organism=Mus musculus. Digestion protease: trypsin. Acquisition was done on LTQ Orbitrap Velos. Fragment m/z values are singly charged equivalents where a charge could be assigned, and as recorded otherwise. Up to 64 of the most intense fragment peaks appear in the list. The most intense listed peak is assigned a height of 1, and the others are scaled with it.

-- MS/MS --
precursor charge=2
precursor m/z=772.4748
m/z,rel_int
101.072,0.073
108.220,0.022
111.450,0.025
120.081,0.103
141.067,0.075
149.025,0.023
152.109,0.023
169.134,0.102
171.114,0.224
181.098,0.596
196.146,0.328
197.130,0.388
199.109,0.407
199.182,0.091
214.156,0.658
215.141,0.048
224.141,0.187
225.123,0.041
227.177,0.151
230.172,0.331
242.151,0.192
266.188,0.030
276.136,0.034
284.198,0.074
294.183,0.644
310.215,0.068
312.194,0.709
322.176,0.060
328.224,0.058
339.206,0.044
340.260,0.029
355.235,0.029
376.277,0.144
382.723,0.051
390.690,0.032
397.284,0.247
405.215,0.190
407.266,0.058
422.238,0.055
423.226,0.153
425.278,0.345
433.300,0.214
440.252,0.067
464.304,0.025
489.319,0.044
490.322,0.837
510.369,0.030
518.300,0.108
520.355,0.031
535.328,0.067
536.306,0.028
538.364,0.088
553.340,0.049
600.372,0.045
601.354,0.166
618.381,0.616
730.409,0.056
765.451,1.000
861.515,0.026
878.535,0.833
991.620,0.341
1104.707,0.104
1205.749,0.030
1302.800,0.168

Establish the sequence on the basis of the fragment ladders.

The neutral mass of the precursor (m/z 772.4748, 2+) is 1542.935 Da.

y series | from C-terminus | start H2O + H+ (19.018):
y1 376.277: +357.259 = K(+229.16)
y2 433.300: +57.023 = G
y3 490.322: +57.022 = G
y4 618.381: +128.059 = Q
y5 765.451: +147.070 = F
y6 878.535: +113.084 = L/I
y7 991.620: +113.085 = L/I
y8 1104.707: +113.087 = L/I
y9 1205.749: +101.042 = T
y10 1302.800: +97.051 = P
MH+ - last y ion: 241.14 = tentatively L/I + Q, order unknown

Reading from the N-terminal end, the b series starts at a proton (1.007):
b2 242.151: +241.144 = tentatively L/I + Q, order unknown
b3 339.206: +97.055 = P
b4 440.252: +101.046 = T
b5 553.340: +113.088 = L/I

Reading, N- to C-terminus: <241.144>PTLLLFQGGK[+229.1629] (unresolved stretches are given as masses). Mass does not tell L from I, so L stands for either.

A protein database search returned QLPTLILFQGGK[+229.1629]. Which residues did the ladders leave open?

QL weighs 241.143, for the gap of 241.144.
Total: 1542.934 Da calculated, 1542.935 Da from the precursor.

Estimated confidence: near certain
Matched peaks:
101.072: a1+
120.081: imm F
171.114: PT-CO internal
181.098: PT-H2O internal
197.130: TL-H2O internal
199.109: PT internal
199.182: LI-CO internal
214.156: a2+
215.141: TL internal
224.141: b2-H2O+
225.123: b2-NH3+
227.177: LI internal
230.172: tag ion
242.151: b2+
276.136: FQ internal
294.183: LPT-H2O internal
310.215: TLI-H2O internal
312.194: LPT internal
322.176: b3-NH3+
328.224: TLI internal
339.206: b3+
340.260: LIL internal
376.277: y1+
422.238: b4-H2O+
423.226: b4-NH3+
425.278: LPTL internal
433.300: y2+
440.252: b4+
490.322: y3+
535.328: b5-H2O+
536.306: b5-NH3+
538.364: PTLIL internal
553.340: b5+
600.372: y4-H2O+
601.354: y4-NH3+
618.381: y4+
765.451: y5+
861.515: y6-NH3+
878.535: y6+
991.620: y7+
1104.707: y8+
1205.749: y9+
1302.800: y10+